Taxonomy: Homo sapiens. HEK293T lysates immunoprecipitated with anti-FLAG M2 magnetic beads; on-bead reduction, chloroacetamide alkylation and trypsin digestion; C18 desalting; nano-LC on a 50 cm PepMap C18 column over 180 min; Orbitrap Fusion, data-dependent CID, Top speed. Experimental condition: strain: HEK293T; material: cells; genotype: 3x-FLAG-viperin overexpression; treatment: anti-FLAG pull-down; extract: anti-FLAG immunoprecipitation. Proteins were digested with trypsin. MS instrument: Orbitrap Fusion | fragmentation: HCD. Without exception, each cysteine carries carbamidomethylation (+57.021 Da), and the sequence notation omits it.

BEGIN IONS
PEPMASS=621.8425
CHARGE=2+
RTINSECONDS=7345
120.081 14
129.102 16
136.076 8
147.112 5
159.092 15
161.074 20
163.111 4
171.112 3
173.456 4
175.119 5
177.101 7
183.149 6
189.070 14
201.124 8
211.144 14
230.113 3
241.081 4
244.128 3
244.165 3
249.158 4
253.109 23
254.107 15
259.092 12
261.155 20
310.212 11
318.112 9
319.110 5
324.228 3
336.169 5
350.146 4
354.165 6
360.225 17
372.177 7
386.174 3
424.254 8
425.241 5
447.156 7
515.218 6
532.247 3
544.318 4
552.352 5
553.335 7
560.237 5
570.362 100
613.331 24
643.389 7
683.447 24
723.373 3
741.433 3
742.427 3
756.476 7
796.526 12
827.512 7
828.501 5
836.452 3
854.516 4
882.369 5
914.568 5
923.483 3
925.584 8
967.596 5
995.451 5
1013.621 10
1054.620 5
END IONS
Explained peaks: 147.112 = y1+, 261.155 = y2+, 360.225 = y3+, 570.362 = y5+, 683.447 = y6+, 796.526 = y7+, 925.584 = y8+, 1054.620 = y9+, 189.070 = b2+, 318.112 = b3+, 447.156 = b4+, 560.237 = b5+, 129.102 = y1-H2O+, 244.128 = y2-NH3+, 553.335 = y5-NH3+, 161.074 = a2+, 532.247 = a5+, 613.331 = prec-NH3++, 183.149 = internal IP-CO, 211.144 = internal IP, 241.081 = internal EE-H2O, 259.092 = internal EE, 310.212 = internal PLV, 324.228 = internal LIP, 354.165 = internal EEL-H2O, 372.177 = internal EEL, 424.254 = internal PLVN
Possible sequences:
* GMEELIPLVNK - almost certain
Chemical formula: C55H95N13O17S | Error: +1.2 ppm | Intensity explained: 62% | Bonds covered: 8 of 10 | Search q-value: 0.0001 | From protein: Dynamin-2 (DNM2, P50570) | Position in protein: 5-15 | Species: Homo sapiens | Measured neutral mass: 1241.670 Da | Residues whose order the peaks leave open: G1-M2, P7-L8